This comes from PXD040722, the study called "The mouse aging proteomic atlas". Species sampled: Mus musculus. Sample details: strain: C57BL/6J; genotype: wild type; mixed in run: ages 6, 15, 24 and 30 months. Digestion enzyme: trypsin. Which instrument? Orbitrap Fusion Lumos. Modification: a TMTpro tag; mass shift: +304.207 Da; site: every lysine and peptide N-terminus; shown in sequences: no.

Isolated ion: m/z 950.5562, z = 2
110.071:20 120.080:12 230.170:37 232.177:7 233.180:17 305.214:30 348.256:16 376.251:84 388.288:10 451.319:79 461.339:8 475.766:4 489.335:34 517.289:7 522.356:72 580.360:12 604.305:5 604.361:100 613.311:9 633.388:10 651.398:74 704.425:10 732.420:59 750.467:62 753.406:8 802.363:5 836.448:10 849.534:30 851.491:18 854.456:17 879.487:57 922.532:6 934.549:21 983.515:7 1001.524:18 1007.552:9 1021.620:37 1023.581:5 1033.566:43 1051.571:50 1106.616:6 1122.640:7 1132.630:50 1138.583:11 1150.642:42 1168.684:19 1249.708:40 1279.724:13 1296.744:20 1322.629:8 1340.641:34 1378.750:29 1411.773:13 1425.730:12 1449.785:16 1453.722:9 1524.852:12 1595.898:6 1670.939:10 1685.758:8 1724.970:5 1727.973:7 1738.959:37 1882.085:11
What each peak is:
604.361,b3
376.251,b1
451.319,y1
651.398,y3
522.356,y2
750.467,y4
732.420,b4
879.487,b5
1051.571,b7
1132.630,b8-18
1033.566,b7-18
1150.642,b8
1249.708,b9
1021.620,y7
489.335,b2
849.534,y5
305.214,cleaved tag
1378.750,b10
1296.744,y9
1168.684,y8
851.491,a5
348.256,a1
1449.785,b11
1411.773,y10
1279.724,y9-17
1524.852,y11
120.080,imm F
633.388,y3-18
704.425,a4
461.339,a2
1122.640,a8
1023.581,a7
Sequence: ALDQFATVVEAK
Confidence: 0.99
Close rivals: none
Modifications: only the fixed ones
Monoisotopic mass: 1899.0963 Da
Precursor error: +0.8 ppm
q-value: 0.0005
Protein: Very long-chain specific acyl-CoA dehydrogenase, mitochondrial (Acadvl, P50544)
Protein's organism: Mus musculus
Stretches of unproven order: A6-T7